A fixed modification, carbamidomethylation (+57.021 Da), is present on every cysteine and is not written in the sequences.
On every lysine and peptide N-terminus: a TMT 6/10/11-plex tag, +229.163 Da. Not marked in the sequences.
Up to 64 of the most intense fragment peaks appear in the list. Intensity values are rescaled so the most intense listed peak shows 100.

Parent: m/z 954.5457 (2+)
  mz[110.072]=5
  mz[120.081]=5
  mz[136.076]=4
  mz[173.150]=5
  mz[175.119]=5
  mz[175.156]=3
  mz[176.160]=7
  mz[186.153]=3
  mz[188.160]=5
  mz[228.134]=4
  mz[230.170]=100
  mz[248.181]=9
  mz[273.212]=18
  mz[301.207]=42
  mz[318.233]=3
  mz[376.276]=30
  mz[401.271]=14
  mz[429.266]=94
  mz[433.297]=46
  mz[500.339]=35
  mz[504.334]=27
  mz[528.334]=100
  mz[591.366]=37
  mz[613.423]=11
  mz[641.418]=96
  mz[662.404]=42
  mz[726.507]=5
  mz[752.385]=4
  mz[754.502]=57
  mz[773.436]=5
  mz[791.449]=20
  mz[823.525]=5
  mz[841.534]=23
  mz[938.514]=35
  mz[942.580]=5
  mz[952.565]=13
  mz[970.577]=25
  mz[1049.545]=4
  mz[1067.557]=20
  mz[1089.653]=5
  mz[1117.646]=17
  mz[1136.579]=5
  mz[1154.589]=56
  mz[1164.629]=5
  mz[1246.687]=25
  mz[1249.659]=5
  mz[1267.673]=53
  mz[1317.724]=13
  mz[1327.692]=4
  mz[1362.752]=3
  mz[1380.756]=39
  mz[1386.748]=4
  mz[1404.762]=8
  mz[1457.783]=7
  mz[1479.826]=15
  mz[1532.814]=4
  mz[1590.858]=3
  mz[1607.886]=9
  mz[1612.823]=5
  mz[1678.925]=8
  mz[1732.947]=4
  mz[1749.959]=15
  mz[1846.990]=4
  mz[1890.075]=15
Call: AQVILSEFEASAGK 99%
Modified residues: only the fixed ones
Chemical formula: C80[13C]8H144N18[15N]2O26
Calculated mass: 1907.0770 Da
Mass error: -0.1 ppm
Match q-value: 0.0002
Fragment annotation: 230.17 is cleaved tag | 528.33 is b3 | 641.42 is b4 | 429.27 is b2 | 754.50 is b5 | 1154.59 is y9 | 1267.67 is y10 | 433.30 is y2 | 301.21 is b1 | 662.40 is y5 | 1380.76 is y11 | 591.37 is y4 | 938.51 is y7 | 500.34 is a3 | 376.28 is y1 | 504.33 is y3 | 1246.69 is b9 | 970.58 is b7 | 841.53 is b6 | 791.45 is y6 | 1067.56 is y8 | 273.21 is a1 | 1117.65 is b8 | 1479.83 is y12 | 401.27 is a2 | 1317.72 is b10 | 952.57 is b7-H2O | 613.42 is a4 | 1607.89 is y13 | 1404.76 is b11 | 1457.78 is b12-H2O | 823.53 is b6-H2O | 120.08 is imm(F) | 1136.58 is y9-H2O | 942.58 is a7 | 726.51 is a5 | 773.44 is y6-H2O | 1249.66 is y10-H2O | 1089.65 is a8 | 1386.75 is b11-H2O | 1532.81 is b13 | 1049.55 is y8-H2O | 228.13 is int QV | 1590.86 is y13-NH3 | 1362.75 is y11-H2O

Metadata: This sample is of Staphylococcus aureus origin. Conditions of this sample: tmt mix: ticagrelor doses and temperatures (2D thermal proteome profiling). Peptides were produced with trypsin as the protease. Source instrument: Q Exactive.